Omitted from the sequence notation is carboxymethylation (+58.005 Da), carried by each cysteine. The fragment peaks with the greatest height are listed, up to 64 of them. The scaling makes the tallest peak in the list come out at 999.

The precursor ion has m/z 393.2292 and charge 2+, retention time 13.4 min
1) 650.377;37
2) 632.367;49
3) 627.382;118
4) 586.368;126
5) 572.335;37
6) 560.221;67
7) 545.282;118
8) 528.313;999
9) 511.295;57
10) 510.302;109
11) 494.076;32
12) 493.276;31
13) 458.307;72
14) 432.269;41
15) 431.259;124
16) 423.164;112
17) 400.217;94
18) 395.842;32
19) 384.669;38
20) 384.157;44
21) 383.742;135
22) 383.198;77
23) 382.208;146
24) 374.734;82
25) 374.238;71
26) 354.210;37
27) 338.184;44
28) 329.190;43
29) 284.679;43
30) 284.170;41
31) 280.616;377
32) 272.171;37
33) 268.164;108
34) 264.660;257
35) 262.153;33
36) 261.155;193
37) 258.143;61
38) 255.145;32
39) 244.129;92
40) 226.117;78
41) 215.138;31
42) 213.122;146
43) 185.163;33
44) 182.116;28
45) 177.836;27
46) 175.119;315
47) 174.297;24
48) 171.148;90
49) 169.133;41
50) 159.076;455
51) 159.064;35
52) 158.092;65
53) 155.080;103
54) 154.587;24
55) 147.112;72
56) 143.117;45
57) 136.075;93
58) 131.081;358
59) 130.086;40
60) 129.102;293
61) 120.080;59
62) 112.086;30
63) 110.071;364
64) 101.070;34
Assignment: SAVPGLNK
P(correct): 0.99
Competing matches: -
Elemental formula: C34H60N10O11; Theoretical neutral mass: 784.4443 Da; Matched intensity: 49%; Bond coverage: 6 of 7; Source protein: Ciliary microtubule inner protein 1 (CIMIP1, Q9H1P6); Taxon: Homo sapiens; Residues the ladder does not order: S1-A2
Identified fragments:
y1-H2O 129.102
y1-NH3 130.086
a2 131.081
y1 147.112
int. PG 155.080
b2 159.076
y2-NH3 244.129
b3 258.143
y2 261.155
y5++ 264.660
int. AVP 268.164
y3 374.238
int. PGLN 382.208
y4 431.259
y5 528.313
y6 627.382

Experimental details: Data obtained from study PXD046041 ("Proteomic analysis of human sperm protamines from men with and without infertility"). The analysed material came from Homo sapiens. Sample conditions: material: sperm; extract: acid-extracted protamines, gel bands of protamine 1 and 2. The enzyme used for digestion was trypsin. The mass spectrometer was Orbitrap Fusion Lumos.